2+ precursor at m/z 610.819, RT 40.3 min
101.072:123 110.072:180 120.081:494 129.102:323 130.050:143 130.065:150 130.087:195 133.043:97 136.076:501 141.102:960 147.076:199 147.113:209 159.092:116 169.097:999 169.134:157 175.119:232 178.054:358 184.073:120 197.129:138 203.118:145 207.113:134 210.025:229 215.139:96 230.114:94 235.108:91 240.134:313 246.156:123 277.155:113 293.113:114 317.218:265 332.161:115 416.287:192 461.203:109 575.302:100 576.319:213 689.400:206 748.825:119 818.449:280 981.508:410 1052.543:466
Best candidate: APAYEIC(cam)VGLK [99%]
PTMs: carbamidomethylation on C7 | Monoisotopic mass: 1219.6271 Da | Explained intensity: 65% | Bonds covered: 9 of 10 | Measured neutral mass: 1219.623 Da
Ion assignments:
129.10 → y1-H2O
130.09 → y1-NH3
133.04 → immonium C(cam)
136.08 → immonium Y
141.10 → a2
147.11 → y1
169.10 → b2
207.11 → internal-AY-CO
235.11 → internal-AY
240.13 → b3
293.11 → internal-YE
317.22 → y3
332.16 → internal-PAY
416.29 → y4
461.20 → internal-PAYE
575.30 → y10^2
576.32 → y5
689.40 → y6
818.45 → y7
981.51 → y8
1052.54 → y9

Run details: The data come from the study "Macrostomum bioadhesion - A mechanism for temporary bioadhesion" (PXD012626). Organism(s): Macrostomum lignano. Sample details: strain: DV1; material: tail tissue; extract: deglycosylated. The digest was prepared with trypsin. Which instrument and fragmentation? Q Exactive and HCD.